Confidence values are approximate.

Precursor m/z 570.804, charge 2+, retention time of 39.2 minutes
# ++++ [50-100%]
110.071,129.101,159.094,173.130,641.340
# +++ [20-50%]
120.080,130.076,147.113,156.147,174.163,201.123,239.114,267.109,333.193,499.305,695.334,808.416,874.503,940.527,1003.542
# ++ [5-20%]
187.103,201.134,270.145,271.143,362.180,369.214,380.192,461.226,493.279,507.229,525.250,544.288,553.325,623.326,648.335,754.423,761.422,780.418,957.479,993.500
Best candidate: HEILSDLWK, very strong, 99%
Cleavages seen: 7 of 8
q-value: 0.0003
Observed mass: 1139.593 Da
Order not shown by the fragments: S5-D6
Peak assignments:
m/z 129.101: y1-H2O+
m/z 110.071: immonium H
m/z 159.094: immonium W
m/z 695.334: b6+
m/z 267.109: b2+
m/z 147.113: y1+
m/z 874.503: y7+
m/z 333.193: y2+
m/z 1003.542: y8+
m/z 808.416: b7+
m/z 239.114: a2+
m/z 761.422: y6+
m/z 380.192: b3+
m/z 648.335: y5+
m/z 493.279: b4+
m/z 362.180: b3-H2O+
Likely co-fragmented peptide: TVSVLPPNWK/2 at m/z 570.82, with b2+ 201.123, y4+ 544.288, y5+ 641.340, y6+ 754.423, y8+ 940.527

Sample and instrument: Proteins were subjected to digestion with trypsin.